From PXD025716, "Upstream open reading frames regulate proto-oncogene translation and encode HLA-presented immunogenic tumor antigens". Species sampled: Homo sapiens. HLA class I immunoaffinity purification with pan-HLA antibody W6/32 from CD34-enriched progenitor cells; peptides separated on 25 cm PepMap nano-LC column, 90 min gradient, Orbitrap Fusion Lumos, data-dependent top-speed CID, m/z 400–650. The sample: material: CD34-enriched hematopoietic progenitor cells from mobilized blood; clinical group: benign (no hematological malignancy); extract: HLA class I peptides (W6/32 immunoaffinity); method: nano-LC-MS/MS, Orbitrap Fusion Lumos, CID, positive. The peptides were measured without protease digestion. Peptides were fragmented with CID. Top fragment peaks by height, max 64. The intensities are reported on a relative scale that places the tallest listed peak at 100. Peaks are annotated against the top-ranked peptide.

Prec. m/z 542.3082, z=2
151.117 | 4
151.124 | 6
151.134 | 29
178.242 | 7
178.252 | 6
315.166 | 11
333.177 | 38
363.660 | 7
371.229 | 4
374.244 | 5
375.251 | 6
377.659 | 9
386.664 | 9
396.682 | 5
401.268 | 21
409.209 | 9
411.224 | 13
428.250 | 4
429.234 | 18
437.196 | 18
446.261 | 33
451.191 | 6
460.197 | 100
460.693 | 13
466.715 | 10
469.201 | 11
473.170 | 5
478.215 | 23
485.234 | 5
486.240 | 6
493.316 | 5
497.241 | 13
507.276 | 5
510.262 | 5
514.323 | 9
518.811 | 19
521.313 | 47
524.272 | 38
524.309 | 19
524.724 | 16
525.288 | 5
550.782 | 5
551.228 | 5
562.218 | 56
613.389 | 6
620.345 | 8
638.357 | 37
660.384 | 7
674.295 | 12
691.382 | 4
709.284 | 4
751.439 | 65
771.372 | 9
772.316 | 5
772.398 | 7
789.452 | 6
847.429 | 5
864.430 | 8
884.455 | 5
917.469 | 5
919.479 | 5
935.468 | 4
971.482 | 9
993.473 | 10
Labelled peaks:
- b_6, 751.439
- y_3, 333.177
- b_5, 638.357
- y_4, 446.261
- y_4-NH3, 429.234
- y_3-H2O, 315.166
- b_5-H2O, 620.345
- y_7-H2O, 789.452
- y_4-H2O, 428.250
Leading candidate: YLFTIINSL
Confidence: highly likely
PTMs: none | Molecular formula: C53H82N10O14 | Error: +0.6 ppm
Another precursor seems to contribute: FLLFPDMEA [z=2] - b_3 374.244, b_4 521.313, y_5 562.218, y_6 709.284, b_7 864.430, b_8 993.473